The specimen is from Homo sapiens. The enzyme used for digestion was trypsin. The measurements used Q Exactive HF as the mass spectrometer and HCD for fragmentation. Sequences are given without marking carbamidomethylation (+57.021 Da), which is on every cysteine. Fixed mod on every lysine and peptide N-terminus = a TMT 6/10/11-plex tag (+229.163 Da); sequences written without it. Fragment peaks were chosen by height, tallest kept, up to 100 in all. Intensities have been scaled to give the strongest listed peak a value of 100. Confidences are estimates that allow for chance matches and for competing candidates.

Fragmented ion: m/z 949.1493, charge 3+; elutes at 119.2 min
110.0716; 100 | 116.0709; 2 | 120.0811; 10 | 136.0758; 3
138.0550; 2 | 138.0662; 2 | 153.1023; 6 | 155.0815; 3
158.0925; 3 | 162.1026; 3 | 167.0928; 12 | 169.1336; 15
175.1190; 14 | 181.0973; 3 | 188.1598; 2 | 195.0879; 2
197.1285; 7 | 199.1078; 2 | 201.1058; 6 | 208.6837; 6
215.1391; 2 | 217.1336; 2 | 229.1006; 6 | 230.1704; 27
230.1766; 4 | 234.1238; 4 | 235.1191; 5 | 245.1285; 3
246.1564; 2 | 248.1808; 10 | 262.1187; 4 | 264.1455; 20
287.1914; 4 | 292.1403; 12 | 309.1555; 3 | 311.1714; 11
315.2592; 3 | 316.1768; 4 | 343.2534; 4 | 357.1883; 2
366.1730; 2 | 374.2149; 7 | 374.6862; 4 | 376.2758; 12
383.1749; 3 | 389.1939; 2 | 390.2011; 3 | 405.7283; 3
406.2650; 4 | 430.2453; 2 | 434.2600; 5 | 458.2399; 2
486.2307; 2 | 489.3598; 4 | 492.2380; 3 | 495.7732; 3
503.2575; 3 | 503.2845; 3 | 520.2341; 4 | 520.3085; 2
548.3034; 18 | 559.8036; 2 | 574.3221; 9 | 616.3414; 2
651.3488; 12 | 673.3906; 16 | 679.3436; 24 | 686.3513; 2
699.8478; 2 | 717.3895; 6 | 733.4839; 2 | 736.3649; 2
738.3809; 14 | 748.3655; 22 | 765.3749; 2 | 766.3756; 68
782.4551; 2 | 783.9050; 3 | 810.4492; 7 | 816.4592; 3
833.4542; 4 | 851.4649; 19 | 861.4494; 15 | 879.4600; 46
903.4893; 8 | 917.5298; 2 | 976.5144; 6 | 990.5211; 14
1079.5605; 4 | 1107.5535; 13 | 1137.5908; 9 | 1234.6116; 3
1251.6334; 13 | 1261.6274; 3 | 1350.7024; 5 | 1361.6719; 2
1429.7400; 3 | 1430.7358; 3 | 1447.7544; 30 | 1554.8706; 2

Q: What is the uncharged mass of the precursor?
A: The value is 2844.426 Da, the product of (m/z − 1.00728) and 3.

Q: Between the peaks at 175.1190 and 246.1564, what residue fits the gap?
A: They sit 71.0374 apart, and that matches alanine (A) (residue mass 71.0371).

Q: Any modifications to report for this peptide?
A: No, there is none to report.

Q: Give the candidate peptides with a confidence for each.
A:
1. GFNMSIPMPGHPVNFSSVTLEQAR	near certain

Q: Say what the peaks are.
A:
110.0716 → H immonium
120.0811 → F immonium
155.0815 → internal-PG
158.0925 → y1-NH3
167.0928 → internal-GH-CO
169.1336 → internal-PV-CO
175.1190 → y1
195.0879 → internal-GH
197.1285 → internal-PV
201.1058 → internal-PM-CO
215.1391 → internal-TL
229.1006 → internal-PM
230.1704 → whole tag
234.1238 → internal-FN-CO
235.1191 → internal-HP
246.1564 → y2
262.1187 → internal-FN
287.1914 → b1
292.1403 → internal-PGH
311.1714 → internal-PVN
357.1883 → y3-NH3
374.2149 → y3
383.1749 → internal-PMPG
389.1939 → internal-PGHP
406.2650 → a2
434.2600 → b2
458.2399 → internal-PVNF
486.2307 → y4-NH3
503.2575 → y4
520.2341 → internal-PMPGH
520.3085 → a3
548.3034 → b3
616.3414 → y5
651.3488 → a4
679.3436 → b4
699.8478 → b11++
717.3895 → y6
738.3809 → a5
766.3756 → b5
783.9050 → y14-H2O++
816.4592 → y7
851.4649 → a6
861.4494 → b6-H2O
879.4600 → b6
903.4893 → y8
976.5144 → b7
990.5211 → y9
1079.5605 → a8
1107.5535 → b8
1137.5908 → y10
1234.6116 → y11-NH3
1251.6334 → y11
1261.6274 → b10
1350.7024 → y12
1429.7400 → y13-H2O
1430.7358 → y13-NH3
1447.7544 → y13

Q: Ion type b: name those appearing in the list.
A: b1, b2, b3, b4, b5, b6, b7, b8, b10 and b11.